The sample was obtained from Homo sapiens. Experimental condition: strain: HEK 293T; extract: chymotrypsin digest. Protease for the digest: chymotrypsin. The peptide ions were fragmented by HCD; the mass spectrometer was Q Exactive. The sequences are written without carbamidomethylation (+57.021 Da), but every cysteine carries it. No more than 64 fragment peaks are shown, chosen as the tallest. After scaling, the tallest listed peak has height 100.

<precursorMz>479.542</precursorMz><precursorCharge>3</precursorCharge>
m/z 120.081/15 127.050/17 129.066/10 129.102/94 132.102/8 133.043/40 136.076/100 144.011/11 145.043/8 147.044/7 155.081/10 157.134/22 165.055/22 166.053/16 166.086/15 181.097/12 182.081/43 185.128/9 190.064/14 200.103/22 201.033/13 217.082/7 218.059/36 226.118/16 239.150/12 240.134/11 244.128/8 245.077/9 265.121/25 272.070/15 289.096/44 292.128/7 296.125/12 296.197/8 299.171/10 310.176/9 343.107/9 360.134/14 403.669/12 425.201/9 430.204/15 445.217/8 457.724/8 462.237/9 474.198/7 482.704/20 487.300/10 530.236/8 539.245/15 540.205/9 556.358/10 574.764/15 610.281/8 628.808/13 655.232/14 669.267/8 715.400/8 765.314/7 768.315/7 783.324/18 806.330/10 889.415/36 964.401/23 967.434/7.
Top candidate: CGAAIGTHEDDKY [99%]
Molecular formula: C59H89N17O23S
Calculated monoisotopic mass: 1435.6038 Da
Intensity explained: 48%
Bond coverage: 10 of 12
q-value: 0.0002
Protein's organism: Homo sapiens
Order not fixed by the main ion series: C1-G2, E9-D10
Fragment annotation:
136.08: Y immonium
289.10: b3
182.08: y1
133.04: a1
218.06: b2
964.40: y8
157.13: int(AI-CO)
200.10: int(GAA)
482.70: y8++
574.76: y10++
539.25: y9++
190.06: a2
360.13: b4
403.67: y6++
806.33: y6
129.07: int(GA)
310.18: y2
245.08: int(ED)
185.13: int(AI)
425.20: y3
610.28: y11++
244.13: int(DK)
669.27: y5
530.24: b6
217.08: int(ED-CO)